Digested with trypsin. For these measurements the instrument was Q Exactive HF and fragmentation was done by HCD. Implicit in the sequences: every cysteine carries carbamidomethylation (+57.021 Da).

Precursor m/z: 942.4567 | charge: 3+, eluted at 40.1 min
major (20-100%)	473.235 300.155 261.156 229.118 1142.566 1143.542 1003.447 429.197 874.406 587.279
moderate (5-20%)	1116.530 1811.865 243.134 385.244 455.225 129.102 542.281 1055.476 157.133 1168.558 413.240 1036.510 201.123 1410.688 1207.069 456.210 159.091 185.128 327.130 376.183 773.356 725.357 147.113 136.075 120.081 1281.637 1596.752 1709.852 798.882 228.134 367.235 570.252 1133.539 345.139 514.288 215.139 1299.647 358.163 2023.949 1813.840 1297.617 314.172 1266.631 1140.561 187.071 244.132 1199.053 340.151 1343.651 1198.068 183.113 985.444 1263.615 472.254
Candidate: LDALEPDNRIESEGGLIETWNPN(deam)NK
Chance of being right: 0.95
Modifications: deamidation on N23
Formula: C121H189N33O45
Share of listed intensity explained: 76%
Cleavages seen: 17 of 24
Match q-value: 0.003
Neutral mass: 2824.348 Da
Residues the ladder does not order: L1-D2, P6-D7, N8-E11, S12-E13
Peak labels:
129.102  y1-H2O
147.113  y1
157.133  int(AL-CO)
159.091  immonium W
185.128  int(AL)
187.071  int(DA)
201.123  a2
215.139  int(LE-CO)
228.134  int(GGL)
229.118  b2
243.134  int(LE)
244.132  y2-NH3
261.156  y2
300.155  b3
314.172  int(ALE)
327.130  int(PDN)
376.183  y3
385.244  a4
413.240  b4
429.197  y7-NH3^2+
455.225  y4-H2O
456.210  y4-NH3
473.235  y4
514.288  a5
542.281  b5
570.252  y5-NH3
587.279  y5
725.357  int(PDNRIE)
773.356  y6
798.882  b15^2+
874.406  y7
985.444  y8-H2O
1003.447  y8
1036.510  y18^2+
1116.530  y9
1133.539  y20-H2O^2+
1168.558  b21-NH3^2+
1198.068  y21-H2O^2+
1207.069  y21^2+
1263.615  y22^2+
1266.631  b11
1343.651  y12
1596.752  b15